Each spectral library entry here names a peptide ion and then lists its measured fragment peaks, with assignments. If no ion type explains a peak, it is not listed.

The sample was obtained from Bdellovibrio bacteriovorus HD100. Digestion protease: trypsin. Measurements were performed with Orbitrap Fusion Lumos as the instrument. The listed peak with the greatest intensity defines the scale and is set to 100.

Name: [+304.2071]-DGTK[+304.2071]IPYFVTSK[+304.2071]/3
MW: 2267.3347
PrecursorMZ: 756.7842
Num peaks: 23
233.128 5 int. PY-CO
261.122 8 int. PY
305.214 17 cleaved tag
408.191 10 int. PYF
420.242 22 b1
451.319 32 y1
505.808 61 b4++
507.259 6 int. PYFV
538.350 33 y2
562.350 100 b5++
639.399 63 y3
692.408 32 b7++
738.466 33 y4
765.942 34 b8++
815.473 19 b9++
865.994 8 b10++
885.535 29 y5
925.058 18 y11++
1010.609 15 b4
1048.597 10 y6
1123.693 21 b5
1145.650 83 y7
1258.738 6 y8
Certainty: 0.99

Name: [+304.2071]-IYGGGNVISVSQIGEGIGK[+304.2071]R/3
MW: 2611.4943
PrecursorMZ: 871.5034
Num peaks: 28
305.214 26 cleaved tag
390.302 24 a1
417.777 18 y5++
418.298 100 b1
581.357 24 b2
664.440 20 y3
674.897 17 y10++
724.427 13 y11++
752.425 14 b5
767.945 17 y12++
824.480 20 y13++
834.544 23 y5
865.503 20 precursor-H2O+++
866.467 74 b6
963.590 11 y6
965.529 52 b7
1003.587 14 y7-NH3
1016.578 17 y18++
1020.612 54 y7
1078.617 26 b8
1089.104 13 y19-H2O++
1098.107 44 y19++
1133.688 21 y8
1147.640 12 b9-H2O
1348.780 52 y10
1447.848 21 y11
1534.885 42 y12
1647.962 22 y13
Certainty: 0.99

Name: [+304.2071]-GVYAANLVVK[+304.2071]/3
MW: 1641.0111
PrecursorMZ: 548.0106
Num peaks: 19
200.139 4 int. NL-CO
228.134 3 int. NL
257.124 6 int. AAN
305.214 15 cleaved tag
362.236 5 b1
433.310 4 a2
451.320 100 y1
461.304 34 b2
550.388 97 y2
596.372 4 a3
624.367 60 b3
649.456 29 y3
667.411 4 a4
695.404 64 b4
738.445 3 a5
766.441 50 b5
852.488 8 a6
880.483 55 b6
993.567 3 b7
Certainty: 0.99